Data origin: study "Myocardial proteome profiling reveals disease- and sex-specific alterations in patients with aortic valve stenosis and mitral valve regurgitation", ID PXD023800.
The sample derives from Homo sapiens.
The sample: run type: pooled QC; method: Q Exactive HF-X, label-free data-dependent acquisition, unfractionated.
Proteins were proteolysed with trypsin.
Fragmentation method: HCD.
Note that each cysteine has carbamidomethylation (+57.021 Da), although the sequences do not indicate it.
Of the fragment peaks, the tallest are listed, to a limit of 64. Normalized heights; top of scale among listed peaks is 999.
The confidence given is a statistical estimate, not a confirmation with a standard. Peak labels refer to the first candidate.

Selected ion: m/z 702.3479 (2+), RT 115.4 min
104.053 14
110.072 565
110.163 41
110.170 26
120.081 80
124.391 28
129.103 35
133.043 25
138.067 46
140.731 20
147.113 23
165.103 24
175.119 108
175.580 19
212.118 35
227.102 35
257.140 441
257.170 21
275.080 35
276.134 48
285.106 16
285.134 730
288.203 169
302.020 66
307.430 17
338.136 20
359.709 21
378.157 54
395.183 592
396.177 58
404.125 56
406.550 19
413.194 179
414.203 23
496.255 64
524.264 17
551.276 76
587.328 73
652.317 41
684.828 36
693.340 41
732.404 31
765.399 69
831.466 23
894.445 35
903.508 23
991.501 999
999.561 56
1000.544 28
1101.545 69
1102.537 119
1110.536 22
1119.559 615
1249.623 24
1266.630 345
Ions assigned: 175.119 = y1 +R; 524.264 = y3 +WY; 652.317 = y4 +Q; 765.399 = y5 +I; 894.445 = y6 +E; 991.501 = y7 +P; 496.255 = y7 2+; 1119.559 = y8 +Q; 1266.630 = y9 +F; 285.134 = b2 +HF; 413.194 = b3 +Q; 1101.545 = y8-H2O; 1102.537 = y8-NH3; 551.276 = y8-H2O 2+; 395.183 = b3-H2O; 257.140 = a2; 693.340 = precursor-H2O 2+; 227.102 = internal PE; 276.134 = internal FQ; 110.072 = imm(H); 120.081 = imm(F)
Top candidate: HFQPEIQWYR
Conf.: almost certain, 99%
Molecular formula: C67H90N18O16
Bonds covered: 8 of 9
Source protein: Myomesin-1 (MYOM1, P52179)
Protein positions: 436-445
Species: Homo sapiens
Measured neutral mass: 1402.681 Da
Order not fixed by the main ion series: W8-Y9